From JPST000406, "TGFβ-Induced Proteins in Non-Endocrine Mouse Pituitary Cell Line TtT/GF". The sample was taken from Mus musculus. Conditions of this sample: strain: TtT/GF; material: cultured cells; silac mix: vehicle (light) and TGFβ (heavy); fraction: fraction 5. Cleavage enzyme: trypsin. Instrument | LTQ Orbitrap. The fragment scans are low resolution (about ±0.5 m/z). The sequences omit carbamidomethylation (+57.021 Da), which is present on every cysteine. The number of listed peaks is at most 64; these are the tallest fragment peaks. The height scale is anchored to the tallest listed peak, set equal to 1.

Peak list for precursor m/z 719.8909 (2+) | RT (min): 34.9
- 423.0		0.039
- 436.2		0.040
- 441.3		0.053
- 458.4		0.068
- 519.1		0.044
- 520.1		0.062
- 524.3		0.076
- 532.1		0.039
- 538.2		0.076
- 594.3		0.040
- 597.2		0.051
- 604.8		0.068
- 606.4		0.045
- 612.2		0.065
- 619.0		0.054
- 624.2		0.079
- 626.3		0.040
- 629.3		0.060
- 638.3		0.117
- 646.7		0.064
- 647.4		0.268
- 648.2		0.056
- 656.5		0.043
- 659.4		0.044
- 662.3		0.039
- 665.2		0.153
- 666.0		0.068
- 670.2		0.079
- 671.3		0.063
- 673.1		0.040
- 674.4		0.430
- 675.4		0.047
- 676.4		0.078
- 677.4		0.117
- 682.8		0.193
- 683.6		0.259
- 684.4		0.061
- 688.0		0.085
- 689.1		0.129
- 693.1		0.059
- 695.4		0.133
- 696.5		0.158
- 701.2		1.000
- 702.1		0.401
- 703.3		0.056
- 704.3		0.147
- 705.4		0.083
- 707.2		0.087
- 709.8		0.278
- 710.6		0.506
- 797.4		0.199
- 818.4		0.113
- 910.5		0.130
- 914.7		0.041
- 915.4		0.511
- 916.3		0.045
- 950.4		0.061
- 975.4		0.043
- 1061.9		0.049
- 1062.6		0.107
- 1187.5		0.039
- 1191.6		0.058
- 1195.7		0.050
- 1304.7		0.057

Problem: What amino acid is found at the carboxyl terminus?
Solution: R, that is, arginine.

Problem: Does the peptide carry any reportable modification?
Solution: Modified: yes (a heavy SILAC label on K1 and a heavy SILAC label on R12).

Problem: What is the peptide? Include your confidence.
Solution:
1. K(+6.02)IEFPPPNEEAR(+6.02) 99%

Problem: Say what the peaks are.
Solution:
m/z 458.4: y8^2
m/z 524.3: b4
m/z 606.4: y5-H2O
m/z 624.2: y5
m/z 704.3: y6-NH3
m/z 705.4: y6-NH3 isotope
m/z 710.6: precursor-H2O^2
m/z 797.4: b7-H2O
m/z 818.4: y7
m/z 915.4: y8
m/z 916.3: y8 isotope
m/z 1062.6: y9
m/z 1187.5: b10
m/z 1191.6: y10
m/z 1304.7: y11

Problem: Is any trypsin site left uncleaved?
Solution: No missed sites.